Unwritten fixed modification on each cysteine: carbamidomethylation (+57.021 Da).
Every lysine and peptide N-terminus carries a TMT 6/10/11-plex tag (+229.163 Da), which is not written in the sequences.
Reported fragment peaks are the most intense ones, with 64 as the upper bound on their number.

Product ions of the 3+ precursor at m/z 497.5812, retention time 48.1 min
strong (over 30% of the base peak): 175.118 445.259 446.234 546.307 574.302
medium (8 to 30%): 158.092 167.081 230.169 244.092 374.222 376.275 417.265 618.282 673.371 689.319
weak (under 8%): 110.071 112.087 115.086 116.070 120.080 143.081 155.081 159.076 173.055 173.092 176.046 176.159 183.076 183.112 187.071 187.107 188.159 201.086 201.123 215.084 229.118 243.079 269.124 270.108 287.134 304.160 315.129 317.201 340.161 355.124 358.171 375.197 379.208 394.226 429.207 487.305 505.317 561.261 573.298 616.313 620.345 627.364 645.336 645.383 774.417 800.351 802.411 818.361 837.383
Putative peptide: SGAEVEAGDAAER - very strong
Monoisotopic mass: 1489.7212 Da | Precursor error: +0.4 ppm | Share of listed intensity explained: 79% | Bond coverage: 12 of 12 | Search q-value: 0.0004 | Protein match: Ribonucleoprotein PTB-binding 1 (RAVER1, Q8IY67) | Species: Homo sapiens | Observed mass: 1489.722 Da
Annotation:
y1+	175.118
y2+	304.160
y3+	375.197
y4+	446.234
y5+	561.261
y6+	618.282
y7+	689.319
y8+	818.361
b1+	317.201
b2+	374.222
b3+	445.259
b4+	574.302
b5+	673.371
b6+	802.411
y1-NH3+	158.092
y2-NH3+	287.134
y3-NH3+	358.171
y4-NH3+	429.207
y8-H2O+	800.351
a3+	417.265
a4+	546.307
a6+	774.417
internal AA-CO	115.086
internal AA	143.081
internal DA-CO	159.076
internal GD	173.055
internal AE-CO	173.092
internal AE-H2O	183.076
internal DA	187.071
internal AE	201.086
internal EV-CO	201.123
internal EV	229.118
internal AGD	244.092
internal AGDA	315.129
immonium R-NH3	112.087
intact tag	230.169

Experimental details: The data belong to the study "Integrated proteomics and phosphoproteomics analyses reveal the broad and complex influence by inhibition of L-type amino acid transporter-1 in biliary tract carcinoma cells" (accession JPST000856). Sample source (organism): Homo sapiens. Protease for the digest: trypsin. The data come from Q Exactive.